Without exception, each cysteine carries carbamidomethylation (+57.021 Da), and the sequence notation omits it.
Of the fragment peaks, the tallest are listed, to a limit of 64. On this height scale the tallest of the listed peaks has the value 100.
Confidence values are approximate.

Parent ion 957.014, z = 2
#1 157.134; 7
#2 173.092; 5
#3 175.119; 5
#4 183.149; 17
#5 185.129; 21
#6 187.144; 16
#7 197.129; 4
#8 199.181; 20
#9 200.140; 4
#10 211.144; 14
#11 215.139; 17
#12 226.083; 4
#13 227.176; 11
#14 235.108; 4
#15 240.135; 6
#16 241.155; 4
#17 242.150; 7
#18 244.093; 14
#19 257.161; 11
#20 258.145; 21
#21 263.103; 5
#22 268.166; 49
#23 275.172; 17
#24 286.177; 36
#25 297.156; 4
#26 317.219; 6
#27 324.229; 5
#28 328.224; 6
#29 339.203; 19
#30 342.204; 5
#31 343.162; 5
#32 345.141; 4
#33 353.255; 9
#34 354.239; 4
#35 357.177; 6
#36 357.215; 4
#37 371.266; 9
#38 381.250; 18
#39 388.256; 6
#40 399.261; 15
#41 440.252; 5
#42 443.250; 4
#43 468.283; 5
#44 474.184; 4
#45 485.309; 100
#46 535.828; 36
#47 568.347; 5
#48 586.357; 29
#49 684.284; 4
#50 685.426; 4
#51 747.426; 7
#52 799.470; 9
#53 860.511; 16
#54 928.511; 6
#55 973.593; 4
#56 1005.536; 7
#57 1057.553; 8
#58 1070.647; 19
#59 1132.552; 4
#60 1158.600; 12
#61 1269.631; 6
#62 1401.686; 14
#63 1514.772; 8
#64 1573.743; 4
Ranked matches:
1. IATLLDQTEENVTPLQK | firm
PTMs: none; Intensity explained: 78%; Bonds covered: 13 of 16; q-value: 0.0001; Source protein: Putative calcium-translocating P-type ATPase, PMCA-type (HMPREF0397_0157, D5RAC2); Position in protein: 219-235; Neutral mass: 1912.013 Da
Annotated peaks: 157.13 a2 | 173.09 internal AT | 183.15 internal PL-CO | 185.13 b2 | 187.14 internal TL-CO | 197.13 internal TL-H2O | 199.18 internal LL-CO | 211.14 internal PL | 215.14 internal TL | 227.18 internal LL | 242.15 internal LQ | 244.09 internal DQ | 257.16 y2-H2O | 258.15 y2-NH3 | 268.17 b3-H2O | 275.17 y2 | 286.18 b3 | 328.22 internal TLL | 339.20 internal PLQ | 342.20 internal LLD | 343.16 internal ENV | 345.14 internal DQT | 357.18 internal LDQ | 371.27 a4 | 381.25 b4-H2O | 388.26 y3 | 399.26 b4 | 440.25 internal TPLQ | 443.25 internal TLLD | 468.28 y4-NH3 | 474.18 internal DQTE | 485.31 y4 | 568.35 y5-H2O | 586.36 y5 | 685.43 y6 | 799.47 y7 | 928.51 y8 | 1057.55 y9 | 1158.60 y10 | 1269.63 y11-NH3 | 1401.69 y12 | 1514.77 y13

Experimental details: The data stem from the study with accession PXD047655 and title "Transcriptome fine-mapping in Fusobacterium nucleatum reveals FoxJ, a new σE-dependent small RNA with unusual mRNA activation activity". Source species: Fusobacterium nucleatum subsp. nucleatum ATCC 23726. Sample details: strain: ATCC 23726; material: cells; genome: NZ_CP028109.1. The protease here was trypsin. Measured on Orbitrap Fusion (HCD).